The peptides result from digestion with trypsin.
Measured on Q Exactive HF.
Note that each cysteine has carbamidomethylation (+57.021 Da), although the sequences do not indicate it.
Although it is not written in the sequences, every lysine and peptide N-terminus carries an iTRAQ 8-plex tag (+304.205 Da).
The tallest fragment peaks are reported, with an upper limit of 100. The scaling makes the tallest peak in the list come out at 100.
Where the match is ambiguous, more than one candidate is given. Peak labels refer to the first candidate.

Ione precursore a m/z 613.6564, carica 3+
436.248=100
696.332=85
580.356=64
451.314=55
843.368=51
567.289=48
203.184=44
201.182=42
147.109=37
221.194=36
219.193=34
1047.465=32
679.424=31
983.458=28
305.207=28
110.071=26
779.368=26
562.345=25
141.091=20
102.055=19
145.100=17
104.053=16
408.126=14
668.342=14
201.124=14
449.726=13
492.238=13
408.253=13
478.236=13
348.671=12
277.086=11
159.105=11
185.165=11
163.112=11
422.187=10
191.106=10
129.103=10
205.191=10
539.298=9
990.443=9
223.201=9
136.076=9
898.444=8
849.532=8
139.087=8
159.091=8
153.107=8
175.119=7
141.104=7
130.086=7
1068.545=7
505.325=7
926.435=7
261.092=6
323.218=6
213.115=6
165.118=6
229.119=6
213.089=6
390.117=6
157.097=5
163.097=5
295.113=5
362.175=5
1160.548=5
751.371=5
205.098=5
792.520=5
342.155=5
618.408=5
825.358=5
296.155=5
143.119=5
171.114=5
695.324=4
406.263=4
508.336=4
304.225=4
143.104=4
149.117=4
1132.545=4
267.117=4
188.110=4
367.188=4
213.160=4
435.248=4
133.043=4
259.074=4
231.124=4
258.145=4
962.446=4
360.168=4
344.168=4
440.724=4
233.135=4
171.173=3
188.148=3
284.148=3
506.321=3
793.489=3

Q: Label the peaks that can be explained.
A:
451.314 → y_1
580.356 → y_2
679.424 → y_3
792.520 → y_4
849.532 → y_5
436.248 → b_1
567.289 → b_2
696.332 → b_3
843.368 → b_4
990.443 → b_5
1047.465 → b_6
1160.548 → b_7
562.345 → y_2-H2O
779.368 → b_4-CH4SO
825.358 → b_4-H2O
926.435 → b_5-CH4SO
983.458 → b_6-CH4SO
408.253 → a_1
539.298 → a_2
668.342 → a_3
962.446 → a_5
1132.545 → a_7
143.119 → GL-CO internal
171.114 → GL internal
185.165 → LV-CO internal
201.124 → VE-CO internal
205.098 → FG internal
213.160 → LV internal
229.119 → VE internal
408.126 → MEM(+15.99) internal
102.055 → imm. E
104.053 → imm. M

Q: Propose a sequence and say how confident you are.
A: MMEM(+15.99)FGLVEK - 0.99

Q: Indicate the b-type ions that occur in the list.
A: b1, b2, b3, b4, b5, b6 and b7.

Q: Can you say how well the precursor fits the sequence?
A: A theoretical m/z of 613.6607 puts the error at -6.9 ppm.

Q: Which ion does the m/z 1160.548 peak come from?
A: The ion at m/z 1160.548 is b_7, corresponding to the first 7 residues (MMEMFGL), charge 1+.